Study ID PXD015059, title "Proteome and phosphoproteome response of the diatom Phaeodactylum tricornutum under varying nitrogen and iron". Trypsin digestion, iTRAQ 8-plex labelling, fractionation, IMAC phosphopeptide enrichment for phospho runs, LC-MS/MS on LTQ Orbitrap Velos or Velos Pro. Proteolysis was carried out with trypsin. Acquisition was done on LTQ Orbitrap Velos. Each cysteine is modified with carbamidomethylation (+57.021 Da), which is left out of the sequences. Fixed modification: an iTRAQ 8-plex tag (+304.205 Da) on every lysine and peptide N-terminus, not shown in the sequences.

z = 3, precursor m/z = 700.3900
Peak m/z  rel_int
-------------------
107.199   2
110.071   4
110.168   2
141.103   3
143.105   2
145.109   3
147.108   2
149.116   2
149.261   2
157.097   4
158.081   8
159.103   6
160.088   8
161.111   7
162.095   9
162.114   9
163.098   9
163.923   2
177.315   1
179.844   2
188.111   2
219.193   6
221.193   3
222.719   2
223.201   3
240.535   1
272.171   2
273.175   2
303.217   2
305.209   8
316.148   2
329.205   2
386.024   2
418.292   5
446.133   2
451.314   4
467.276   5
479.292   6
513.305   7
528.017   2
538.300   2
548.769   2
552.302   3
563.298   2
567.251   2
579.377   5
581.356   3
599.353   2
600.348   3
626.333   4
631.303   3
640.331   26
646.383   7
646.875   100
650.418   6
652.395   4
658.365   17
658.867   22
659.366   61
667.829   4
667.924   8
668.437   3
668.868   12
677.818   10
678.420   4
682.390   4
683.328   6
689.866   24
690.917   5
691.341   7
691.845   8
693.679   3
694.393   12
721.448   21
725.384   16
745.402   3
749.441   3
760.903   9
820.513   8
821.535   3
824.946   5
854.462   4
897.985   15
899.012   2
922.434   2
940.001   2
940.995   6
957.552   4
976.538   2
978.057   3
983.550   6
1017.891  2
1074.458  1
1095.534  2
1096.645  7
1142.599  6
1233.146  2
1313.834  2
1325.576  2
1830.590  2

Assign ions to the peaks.
451.314  y1
579.377  y2
650.418  y3
721.448  y4
820.513  y5
479.292  y6++
854.462  y14++
1142.599  b9
640.331  b10++
689.866  b11++
725.384  b12++
760.903  b13++
694.393  prec-H2O+++
110.071  immonium H

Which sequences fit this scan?
SFATGTTTAHVAAQK
Posterior probability: 99%
Also possible: none

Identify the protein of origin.
Uncharacterized protein (PTTT1_LOCUS36198, A0A8J9X691), residues 193 to 207.

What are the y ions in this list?
y1, y2, y3, y4, y5, y6 and y14.

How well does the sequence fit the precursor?
The error is -7.2 ppm, given a calculated m/z of 700.3950.

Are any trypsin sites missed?
None present.